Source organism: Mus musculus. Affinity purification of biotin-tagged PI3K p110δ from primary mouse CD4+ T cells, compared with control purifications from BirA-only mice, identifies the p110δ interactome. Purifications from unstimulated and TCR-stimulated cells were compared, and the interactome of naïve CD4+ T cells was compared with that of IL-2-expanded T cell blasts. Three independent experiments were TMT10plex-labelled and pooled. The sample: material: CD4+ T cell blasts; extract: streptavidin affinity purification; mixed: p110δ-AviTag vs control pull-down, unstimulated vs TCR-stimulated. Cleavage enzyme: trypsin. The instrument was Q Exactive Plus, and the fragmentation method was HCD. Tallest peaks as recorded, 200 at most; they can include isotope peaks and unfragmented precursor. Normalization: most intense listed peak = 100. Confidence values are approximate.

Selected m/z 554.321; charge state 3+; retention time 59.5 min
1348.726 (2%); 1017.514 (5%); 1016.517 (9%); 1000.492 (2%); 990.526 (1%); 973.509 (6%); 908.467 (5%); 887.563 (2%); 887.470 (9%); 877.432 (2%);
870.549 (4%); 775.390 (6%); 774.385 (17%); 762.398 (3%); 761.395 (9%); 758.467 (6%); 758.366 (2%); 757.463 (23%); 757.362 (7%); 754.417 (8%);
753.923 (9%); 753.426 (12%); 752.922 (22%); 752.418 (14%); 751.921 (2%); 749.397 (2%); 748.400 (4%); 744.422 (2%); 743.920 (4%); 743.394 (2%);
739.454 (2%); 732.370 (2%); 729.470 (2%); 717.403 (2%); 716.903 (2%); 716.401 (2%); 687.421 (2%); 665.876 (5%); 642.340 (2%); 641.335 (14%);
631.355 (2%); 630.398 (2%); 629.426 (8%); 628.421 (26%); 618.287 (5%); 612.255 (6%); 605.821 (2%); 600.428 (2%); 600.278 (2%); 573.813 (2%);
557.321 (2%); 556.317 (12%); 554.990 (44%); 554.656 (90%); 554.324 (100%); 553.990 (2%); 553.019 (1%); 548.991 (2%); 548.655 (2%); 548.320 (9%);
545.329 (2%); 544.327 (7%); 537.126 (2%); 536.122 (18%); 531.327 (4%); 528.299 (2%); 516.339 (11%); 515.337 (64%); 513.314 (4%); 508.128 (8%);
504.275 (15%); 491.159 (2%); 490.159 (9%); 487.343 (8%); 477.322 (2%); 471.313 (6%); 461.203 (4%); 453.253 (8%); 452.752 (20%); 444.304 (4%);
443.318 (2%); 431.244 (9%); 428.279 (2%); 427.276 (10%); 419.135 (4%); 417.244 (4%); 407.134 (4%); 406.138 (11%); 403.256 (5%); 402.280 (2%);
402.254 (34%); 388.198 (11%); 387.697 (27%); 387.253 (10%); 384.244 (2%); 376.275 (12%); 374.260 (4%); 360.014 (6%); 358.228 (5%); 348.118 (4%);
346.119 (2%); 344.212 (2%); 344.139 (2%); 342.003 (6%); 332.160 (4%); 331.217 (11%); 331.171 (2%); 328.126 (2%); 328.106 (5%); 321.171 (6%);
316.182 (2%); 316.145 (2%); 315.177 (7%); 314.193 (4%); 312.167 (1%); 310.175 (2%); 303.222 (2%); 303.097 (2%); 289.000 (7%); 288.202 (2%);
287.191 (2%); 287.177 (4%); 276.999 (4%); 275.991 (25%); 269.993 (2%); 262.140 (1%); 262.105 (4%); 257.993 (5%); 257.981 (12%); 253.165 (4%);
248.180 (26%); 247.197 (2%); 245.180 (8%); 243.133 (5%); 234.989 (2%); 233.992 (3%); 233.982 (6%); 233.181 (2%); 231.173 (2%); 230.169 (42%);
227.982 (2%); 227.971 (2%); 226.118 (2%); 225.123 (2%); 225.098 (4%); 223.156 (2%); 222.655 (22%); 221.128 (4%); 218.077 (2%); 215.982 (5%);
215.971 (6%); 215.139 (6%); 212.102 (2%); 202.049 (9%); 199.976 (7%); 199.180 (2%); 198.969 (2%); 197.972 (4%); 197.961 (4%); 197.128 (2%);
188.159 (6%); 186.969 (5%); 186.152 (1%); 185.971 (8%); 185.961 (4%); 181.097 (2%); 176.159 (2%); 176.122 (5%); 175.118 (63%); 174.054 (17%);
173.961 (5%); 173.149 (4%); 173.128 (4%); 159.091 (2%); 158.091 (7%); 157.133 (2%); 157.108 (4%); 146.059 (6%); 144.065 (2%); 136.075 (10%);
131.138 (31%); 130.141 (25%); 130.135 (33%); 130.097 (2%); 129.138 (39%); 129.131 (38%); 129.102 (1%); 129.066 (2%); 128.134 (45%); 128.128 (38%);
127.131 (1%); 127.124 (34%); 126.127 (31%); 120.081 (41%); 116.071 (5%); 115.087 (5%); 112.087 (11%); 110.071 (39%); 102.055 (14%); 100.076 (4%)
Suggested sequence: (tmt)-TALLELW(diox)ELRR
Assignment confidence: 0.90
PTMs: a TMT 6/10/11-plex tag on the N-terminus and dioxidation on W7
Elemental formula: C72[13C]4H126N19[15N]O21
Calculated mass: 1659.9511 Da
Cleavages seen: 9 of 10
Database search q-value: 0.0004
From protein: Spectrin alpha chain, non-erythrocytic 1 (Sptan1, P16546)
Protein positions: 450-460
Protein's organism: Mus musculus
Precursor neutral mass: 1659.941 Da
Order not shown by the fragments: L9-R10
Peaks accounted for: 554.32: p+++; 554.66: p+++ isotope; 515.34: b3; 175.12: y1; 128.13: reporter; 554.99: p+++ 2nd isotope; 230.17: tag ion; 129.14: reporter; 128.13: reporter; 129.13: reporter; 402.25: b2; 127.12: reporter; 130.14: reporter; 131.14: reporter; 126.13: reporter; 387.70: y5-NH3++; 628.42: b4; 130.14: reporter; 757.46: b5; 222.66: y3++; 452.75: y6++; 774.39: y5-NH3; 102.06: Imm-E; 556.32: y4-NH3; 112.09: Imm-R-NH3; 388.20: y5-NH3++ isotope; 331.22: b1; 516.34: b3 isotope; 427.28: y3-NH3; 1016.52: y7-NH3; 887.47: y6-NH3; 548.32: p-H2O+++; 629.43: b4 isotope; 487.34: a3; 453.25: y6++ isotope; 158.09: y1-NH3; 758.47: b5 isotope; 775.39: y5-NH3 isotope; 665.88: y10++; 403.26: b2 isotope; 1017.51: y7-NH3 isotope; 176.12: y1 isotope; 374.26: a2; 444.30: y3; 461.20: internal ELW(diox); 743.92: b10++; 287.18: y4++; 314.19: y2-NH3; 157.11: y1-H2O; 870.55: b6; 548.66: p-H2O+++ isotope; 739.45: b5-H2O; 159.09: Imm-W; 557.32: y4-NH3 isotope; 600.43: a4; 428.28: y3-NH3 isotope; 223.16: y3++ isotope; 548.99: p-H2O+++ 2nd isotope; 231.17: tag ion isotope; 384.24: b2-H2O; 573.81: y8++; 744.42: b10++ isotope; 729.47: a5; 303.22: a1; 127.13: reporter